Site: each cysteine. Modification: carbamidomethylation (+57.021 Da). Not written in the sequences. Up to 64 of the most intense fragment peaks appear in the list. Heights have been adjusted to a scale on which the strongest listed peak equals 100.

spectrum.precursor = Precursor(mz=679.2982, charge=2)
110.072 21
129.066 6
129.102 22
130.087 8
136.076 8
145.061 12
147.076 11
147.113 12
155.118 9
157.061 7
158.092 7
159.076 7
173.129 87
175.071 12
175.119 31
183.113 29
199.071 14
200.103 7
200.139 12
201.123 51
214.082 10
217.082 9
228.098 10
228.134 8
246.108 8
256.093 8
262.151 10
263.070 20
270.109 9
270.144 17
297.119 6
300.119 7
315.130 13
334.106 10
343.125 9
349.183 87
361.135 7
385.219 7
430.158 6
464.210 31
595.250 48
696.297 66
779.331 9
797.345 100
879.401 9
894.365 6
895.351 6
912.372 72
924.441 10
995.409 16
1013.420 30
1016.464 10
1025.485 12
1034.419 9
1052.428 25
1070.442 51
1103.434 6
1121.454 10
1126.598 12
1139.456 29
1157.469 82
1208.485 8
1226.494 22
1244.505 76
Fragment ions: y1 (175.119), y2 (262.151), y3 (349.183), y4 (464.210), y5 (595.250), y6 (696.297), y7 (797.345), y8 (912.372), y9 (1013.420), y10 (1070.442), y11 (1157.469), y12 (1244.505), b2 (201.123), y1-NH3 (158.092), y7-H2O (779.331), y8-H2O (894.365), y8-NH3 (895.351), y9-H2O (995.409), y10-H2O (1052.428), y11-H2O (1139.456), y12-H2O (1226.494), b2-H2O (183.113), b3-H2O (270.144), a2 (173.129), int SG (145.061), int SS-CO (147.076), int SS-H2O (157.061), int GT (159.076), int SS (175.071), int TD-H2O (199.071), int TD (217.082), int SGT-H2O (228.098), int SGT (246.108), int MDS (334.106), int SGTD (361.135)
Match: ISSGTDTTMDSSR
ID confidence: high
Competing matches: none
Mods: none; Calculated monoisotopic mass: 1356.5827 Da; Share of listed intensity explained: 79%; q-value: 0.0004; Order not fixed by the main ion series: none

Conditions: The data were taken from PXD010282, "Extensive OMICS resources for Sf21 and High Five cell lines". The study covers Spodoptera frugiperda and Trichoplusia ni. Sample conditions: strain: Sf21; material: cells; extract: tryptic peptides, high pH reversed-phase prefractionated; method: MaxQuant Andromeda peak list, HCD FTMS. Protease: trypsin. The software merged each recognised isotope cluster into one peak at charge 1.